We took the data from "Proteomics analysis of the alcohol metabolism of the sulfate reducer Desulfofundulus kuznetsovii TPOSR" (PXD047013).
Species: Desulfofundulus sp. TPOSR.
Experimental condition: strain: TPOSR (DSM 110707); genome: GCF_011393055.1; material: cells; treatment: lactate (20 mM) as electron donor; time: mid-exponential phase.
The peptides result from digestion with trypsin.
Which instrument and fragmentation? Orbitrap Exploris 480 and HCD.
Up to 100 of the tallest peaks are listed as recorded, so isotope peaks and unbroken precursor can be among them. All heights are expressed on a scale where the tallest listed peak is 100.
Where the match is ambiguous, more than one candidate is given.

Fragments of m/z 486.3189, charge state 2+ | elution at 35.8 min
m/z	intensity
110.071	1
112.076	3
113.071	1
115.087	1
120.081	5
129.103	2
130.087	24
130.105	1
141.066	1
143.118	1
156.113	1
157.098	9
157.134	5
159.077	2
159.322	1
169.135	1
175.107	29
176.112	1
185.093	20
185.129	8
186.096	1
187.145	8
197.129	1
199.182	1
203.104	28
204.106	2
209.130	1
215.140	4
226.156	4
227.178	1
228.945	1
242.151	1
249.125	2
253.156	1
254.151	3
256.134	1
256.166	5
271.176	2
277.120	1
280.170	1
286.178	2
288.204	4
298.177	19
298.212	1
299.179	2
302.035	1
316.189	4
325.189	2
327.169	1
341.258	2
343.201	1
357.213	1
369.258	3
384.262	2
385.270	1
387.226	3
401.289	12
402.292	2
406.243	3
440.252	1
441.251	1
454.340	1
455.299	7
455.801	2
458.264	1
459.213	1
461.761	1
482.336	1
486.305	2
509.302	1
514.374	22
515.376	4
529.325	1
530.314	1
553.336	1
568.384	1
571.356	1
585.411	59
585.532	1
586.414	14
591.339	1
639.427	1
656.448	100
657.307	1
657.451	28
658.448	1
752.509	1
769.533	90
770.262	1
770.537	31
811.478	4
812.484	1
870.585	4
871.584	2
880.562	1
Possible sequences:
- TTLAALLIR [0.65]
- TTLAALIIR [0.35]
The I/L forms fit the peaks equally well.
Measured neutral mass: 970.623 Da
Peak assignments under the best match: 288.204 [y2 +IR] | 401.289 [y3 +L] | 514.374 [y4 +L] | 585.411 [y5 +A] | 656.448 [y6 +A] | 769.533 [y7 +L] | 385.270 [y7++] | 870.585 [y8 +T] | 203.104 [b2 +TT] | 316.189 [b3 +L] | 387.226 [b4 +A] | 458.264 [b5 +A] | 271.176 [y2-NH3] | 384.262 [y3-NH3] | 568.384 [y5-NH3] | 639.427 [y6-NH3] | 752.509 [y7-NH3] | 185.093 [b2-H2O] | 298.177 [b3-H2O] | 440.252 [b5-H2O] | 553.336 [b6-H2O] | 175.107 [a2] | 157.134 [int LA-CO] | 185.129 [int LA] | 187.145 [int TL-CO] | 197.129 [int TL-H2O] | 199.182 [int LL-CO] | 215.140 [int TL] | 227.178 [int LL] | 256.166 [int LAA] | 286.178 [int TLA] | 298.212 [int ALL] | 357.213 [int TLAA] | 176.112 [a2 M+1] | 186.096 [b2-H2O M+1] | 204.106 [b2 M+1] | 299.179 [b3-H2O M+1] | 402.292 [y3 M+1] | 441.251 [b5-H2O M+1] | 515.376 [y4 M+1] | 586.414 [y5 M+1] | 657.451 [y6 M+1] | 658.448 [y6 M+2] | 770.537 [y7 M+1] | 871.584 [y8 M+1]